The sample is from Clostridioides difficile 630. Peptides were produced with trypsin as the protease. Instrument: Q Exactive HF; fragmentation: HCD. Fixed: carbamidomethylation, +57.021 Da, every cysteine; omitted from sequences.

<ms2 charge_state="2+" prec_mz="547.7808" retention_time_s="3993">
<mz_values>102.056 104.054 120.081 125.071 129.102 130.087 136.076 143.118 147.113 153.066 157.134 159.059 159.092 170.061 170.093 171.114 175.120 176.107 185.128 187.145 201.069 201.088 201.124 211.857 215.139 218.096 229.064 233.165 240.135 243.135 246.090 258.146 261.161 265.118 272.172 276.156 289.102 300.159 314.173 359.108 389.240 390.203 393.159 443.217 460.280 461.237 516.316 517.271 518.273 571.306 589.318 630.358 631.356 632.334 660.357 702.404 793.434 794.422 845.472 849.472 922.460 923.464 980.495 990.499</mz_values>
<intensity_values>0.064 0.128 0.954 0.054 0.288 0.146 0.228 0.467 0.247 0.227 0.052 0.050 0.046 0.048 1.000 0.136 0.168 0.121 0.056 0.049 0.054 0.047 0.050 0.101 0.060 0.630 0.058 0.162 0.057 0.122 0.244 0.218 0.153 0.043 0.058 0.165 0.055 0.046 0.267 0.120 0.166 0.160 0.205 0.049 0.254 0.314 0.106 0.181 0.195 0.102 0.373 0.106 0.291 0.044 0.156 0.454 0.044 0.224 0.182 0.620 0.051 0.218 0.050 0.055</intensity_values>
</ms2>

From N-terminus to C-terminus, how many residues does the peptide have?
Residue count: 9.

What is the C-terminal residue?
The residue is lysine (K).

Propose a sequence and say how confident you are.
NMFIEAIEK
P(correct): 99%
Runners-up: none

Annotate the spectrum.
y1 +K = 147.113; y2 +E = 276.156; y3 +I = 389.240; y4 +A = 460.280; y5 +E = 589.318; y6 +I = 702.404; y7 +F = 849.472; b2 +NM = 246.090; b3 +F = 393.159; y1-H2O = 129.102; y1-NH3 = 130.087; y2-H2O = 258.146; y5-H2O = 571.306; b2-NH3 = 229.064; a2 = 218.096; AI-CO internal = 157.134; AI internal = 185.128; EA internal = 201.088; IE-CO internal = 215.139; FI-CO internal = 233.165; IE internal = 243.135; FI internal = 261.161; IEA internal = 314.173; FIE internal = 390.203; EAIE internal = 443.217; FIEA internal = 461.237; imm. E = 102.056; imm. M = 104.054; imm. F = 120.081

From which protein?
Rna methyltransferase, rsmd family (CD630_25590, Q182P7), residues 126 to 134.